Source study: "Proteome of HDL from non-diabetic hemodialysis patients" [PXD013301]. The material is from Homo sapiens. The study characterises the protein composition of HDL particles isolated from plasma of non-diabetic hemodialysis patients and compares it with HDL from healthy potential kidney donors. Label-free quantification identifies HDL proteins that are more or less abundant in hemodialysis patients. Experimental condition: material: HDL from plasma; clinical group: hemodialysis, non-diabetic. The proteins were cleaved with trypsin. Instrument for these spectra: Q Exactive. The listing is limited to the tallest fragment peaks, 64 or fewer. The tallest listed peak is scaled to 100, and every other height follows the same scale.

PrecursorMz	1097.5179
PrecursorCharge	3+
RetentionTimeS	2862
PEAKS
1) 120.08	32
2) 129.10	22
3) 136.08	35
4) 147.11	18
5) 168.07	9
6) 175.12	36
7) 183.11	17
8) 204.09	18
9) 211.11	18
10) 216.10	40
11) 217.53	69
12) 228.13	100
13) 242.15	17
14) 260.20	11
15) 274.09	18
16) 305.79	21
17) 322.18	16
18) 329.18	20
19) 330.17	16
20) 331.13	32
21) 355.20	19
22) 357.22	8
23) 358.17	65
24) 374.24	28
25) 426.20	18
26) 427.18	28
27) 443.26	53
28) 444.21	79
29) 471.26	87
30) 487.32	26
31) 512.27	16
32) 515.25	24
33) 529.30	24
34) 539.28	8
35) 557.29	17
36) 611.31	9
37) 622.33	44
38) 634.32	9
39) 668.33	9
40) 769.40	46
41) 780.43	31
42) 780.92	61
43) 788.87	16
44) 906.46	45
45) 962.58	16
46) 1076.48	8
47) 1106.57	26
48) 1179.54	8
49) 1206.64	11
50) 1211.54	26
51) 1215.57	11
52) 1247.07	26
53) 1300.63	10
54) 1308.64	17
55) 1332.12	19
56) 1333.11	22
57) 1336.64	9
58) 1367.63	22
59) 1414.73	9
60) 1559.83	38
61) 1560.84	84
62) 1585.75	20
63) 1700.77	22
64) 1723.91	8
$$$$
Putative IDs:
#1 LNTDIAGLASAIDM[+15.9949]STN[+0.9840]YNSDSLHFSNVFR: 85%
#2 LNTDIAGLASAIDM[+15.9949]STNYN[+0.9840]SDSLHFSNVFR: 10%
Monoisotopic mass: 3289.5197 Da
Precursor error: +3.7 ppm
Intensity explained: 52%
From protein: Apolipoprotein B-100 (APOB, P04114)
Protein's organism: Homo sapiens
Measured neutral mass: 3289.532 Da
Residues whose order the peaks leave open: L1-N2, G7-L8, S10-T16, Y18-N19, S22-L23, S26-V28
Peak labels under the best match: 120.08 is imm(F) | 136.08 is imm(Y) | 175.12 is y1+ | 211.11 is b2-NH3+ | 216.10 is internal NT | 228.13 is b2+ | 242.15 is internal IAG | 322.18 is y2+ | 329.18 is b3+ | 330.17 is internal TDI | 331.13 is internal NTD | 426.20 is b4-H2O+ | 427.18 is b4-NH3+ | 444.21 is b4+ | 529.30 is a5+ | 539.28 is b5-H2O+ | 557.29 is b5+ | 611.31 is y10++ | 622.33 is y5+ | 668.33 is b7-NH3+ | 769.40 is y6+ | 780.43 is b8-H2O+ | 906.46 is y7+ | 1106.57 is y9+ | 1179.54 is y21-CH4SO++ | 1211.54 is y21++ | 1247.07 is y22++ | 1308.64 is y11+ | 1332.12 is y24++ | 1367.63 is y25++ | 1585.75 is y13+ | 1700.77 is y14+